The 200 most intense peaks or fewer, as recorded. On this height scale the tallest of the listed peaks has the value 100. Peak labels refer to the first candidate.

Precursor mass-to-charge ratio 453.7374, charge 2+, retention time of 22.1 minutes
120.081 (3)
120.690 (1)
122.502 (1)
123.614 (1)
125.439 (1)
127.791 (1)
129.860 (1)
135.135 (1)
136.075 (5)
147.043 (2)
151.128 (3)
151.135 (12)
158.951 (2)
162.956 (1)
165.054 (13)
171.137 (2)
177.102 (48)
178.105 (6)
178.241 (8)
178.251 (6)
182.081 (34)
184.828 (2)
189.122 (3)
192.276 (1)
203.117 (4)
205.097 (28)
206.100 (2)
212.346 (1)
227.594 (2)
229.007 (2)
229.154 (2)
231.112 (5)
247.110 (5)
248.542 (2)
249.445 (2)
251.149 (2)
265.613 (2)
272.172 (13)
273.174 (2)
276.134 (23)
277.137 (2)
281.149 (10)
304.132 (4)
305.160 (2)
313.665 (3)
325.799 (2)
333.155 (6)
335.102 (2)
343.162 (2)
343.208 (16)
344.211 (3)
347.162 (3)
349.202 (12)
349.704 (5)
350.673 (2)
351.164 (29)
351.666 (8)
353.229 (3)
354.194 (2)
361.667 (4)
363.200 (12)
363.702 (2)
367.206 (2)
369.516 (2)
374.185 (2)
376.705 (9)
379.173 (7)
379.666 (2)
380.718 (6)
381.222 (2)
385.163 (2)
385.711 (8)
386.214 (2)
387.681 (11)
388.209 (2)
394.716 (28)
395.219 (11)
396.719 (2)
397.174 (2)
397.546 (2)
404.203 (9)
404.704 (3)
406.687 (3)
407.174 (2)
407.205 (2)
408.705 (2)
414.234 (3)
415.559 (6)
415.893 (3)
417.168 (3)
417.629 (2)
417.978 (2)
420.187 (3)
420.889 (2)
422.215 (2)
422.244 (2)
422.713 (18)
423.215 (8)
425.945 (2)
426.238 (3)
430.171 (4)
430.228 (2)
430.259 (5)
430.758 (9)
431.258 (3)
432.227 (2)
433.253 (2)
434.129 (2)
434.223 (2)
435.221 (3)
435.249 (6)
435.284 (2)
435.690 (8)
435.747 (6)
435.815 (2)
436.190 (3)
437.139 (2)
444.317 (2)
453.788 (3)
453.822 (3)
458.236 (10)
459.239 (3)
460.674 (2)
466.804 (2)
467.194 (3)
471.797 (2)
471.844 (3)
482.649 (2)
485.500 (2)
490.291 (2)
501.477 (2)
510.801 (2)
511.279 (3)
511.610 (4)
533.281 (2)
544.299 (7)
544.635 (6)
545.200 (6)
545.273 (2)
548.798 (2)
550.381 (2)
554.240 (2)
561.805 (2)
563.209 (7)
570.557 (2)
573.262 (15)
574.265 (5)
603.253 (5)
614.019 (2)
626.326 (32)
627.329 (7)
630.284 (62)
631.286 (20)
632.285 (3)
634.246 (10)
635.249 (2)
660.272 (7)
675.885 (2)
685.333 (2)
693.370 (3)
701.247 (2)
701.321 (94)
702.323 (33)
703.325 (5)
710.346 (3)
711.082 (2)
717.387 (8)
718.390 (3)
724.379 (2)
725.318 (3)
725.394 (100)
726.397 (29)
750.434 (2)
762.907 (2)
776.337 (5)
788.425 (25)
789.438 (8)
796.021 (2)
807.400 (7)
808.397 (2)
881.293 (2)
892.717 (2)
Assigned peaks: 725.39 b7, 182.08 y1, 626.33 b6, 726.40 b7 13C, 363.20 b7++, 281.15 y2, 404.20 y7++, 807.40 y7, 627.33 b6 13C, 136.08 immonium Y, 710.35 y6, 347.16 y6-NH3++, 313.67 b6++, 404.70 y7++ 13C, 353.23 b3, 354.19 b7-H2O++, 808.40 y7 13C, 363.70 b7++ 13C, 554.24 y5
Candidate: VPRSGEVY
Estimated probability: 0.99
Other contenders: -
Elemental formula: C40H63N11O13; Theoretical neutral mass: 905.4607 Da; Mass error: -0.5 ppm; Share of listed intensity explained: 22%; Backbone bonds with an ion: 5 of 7; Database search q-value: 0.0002; Neutral mass: 905.460 Da
Probable co-eluting peptide: GFAGDDAPR (2+, m/z 453.21): 205.10 b2, 272.17 y2, 276.13 b3, 333.16 b4, 343.21 y3, 458.24 y4, 563.21 b6, 573.26 y5, 630.28 y6, 634.25 b7, 701.32 y7

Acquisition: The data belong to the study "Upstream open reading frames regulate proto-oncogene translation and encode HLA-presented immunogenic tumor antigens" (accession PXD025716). The specimen is from Homo sapiens. The sample: material: CD34-enriched hematopoietic progenitor cells from mobilized blood; clinical group: benign (no hematological malignancy); extract: HLA class I peptides (W6/32 immunoaffinity); method: nano-LC-MS/MS, Orbitrap Fusion Lumos, CID, positive. The peptides under study were measured in the absence of a protease digestion step. The technique used to fragment the peptides was CID.